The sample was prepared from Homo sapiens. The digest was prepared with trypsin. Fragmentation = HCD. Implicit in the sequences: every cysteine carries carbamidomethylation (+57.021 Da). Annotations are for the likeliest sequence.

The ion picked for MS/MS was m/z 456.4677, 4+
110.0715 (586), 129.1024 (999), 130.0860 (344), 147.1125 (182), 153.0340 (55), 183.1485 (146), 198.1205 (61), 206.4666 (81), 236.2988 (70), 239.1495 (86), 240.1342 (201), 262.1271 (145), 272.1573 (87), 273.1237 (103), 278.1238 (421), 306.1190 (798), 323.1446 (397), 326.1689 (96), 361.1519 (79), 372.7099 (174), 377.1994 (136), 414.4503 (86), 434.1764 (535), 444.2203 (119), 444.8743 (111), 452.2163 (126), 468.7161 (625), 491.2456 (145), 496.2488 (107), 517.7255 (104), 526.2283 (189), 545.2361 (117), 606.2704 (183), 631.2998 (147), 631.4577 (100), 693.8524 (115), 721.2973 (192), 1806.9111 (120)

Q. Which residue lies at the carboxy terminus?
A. The residue is lysine (K).

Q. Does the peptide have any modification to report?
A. Yep: cyclisation to pyroglutamate on the N-terminus.

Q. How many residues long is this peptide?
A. Its length is 16 residues.

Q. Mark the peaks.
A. 110.0715 [Imm-H], 129.1024 [y1-H2O], 130.0860 [y1-NH3], 147.1125 [y1], 273.1237 [b5-NH3²⁺], 278.1238 [a3], 306.1190 [b3], 323.1446 [internal GHQ], 326.1689 [internal PLD], 361.1519 [y6²⁺], 377.1994 [y3], 434.1764 [b4], 444.2203 [b8²⁺], 444.8743 [b12³⁺], 452.2163 [precursor-NH3⁴⁺], 468.7161 [y8²⁺], 491.2456 [y4], 526.2283 [y9²⁺], 606.2704 [y5], 631.2998 [y11²⁺], 721.2973 [y6]

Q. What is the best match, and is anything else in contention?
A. (-17.03)-QGHQKPLDSKDDNTEK
Confidence: 99%

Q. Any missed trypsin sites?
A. n = 1; after K10.

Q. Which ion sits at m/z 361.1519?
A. At m/z 361.1519: y6²⁺, corresponding to the last 6 residues (DDNTEK), charge 2+.

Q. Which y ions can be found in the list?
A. y1, y3, y4, y5, y6, y8, y9 and y11.

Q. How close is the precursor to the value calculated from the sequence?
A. Using the theoretical m/z of 456.4696, one obtains an error of -4.2 ppm.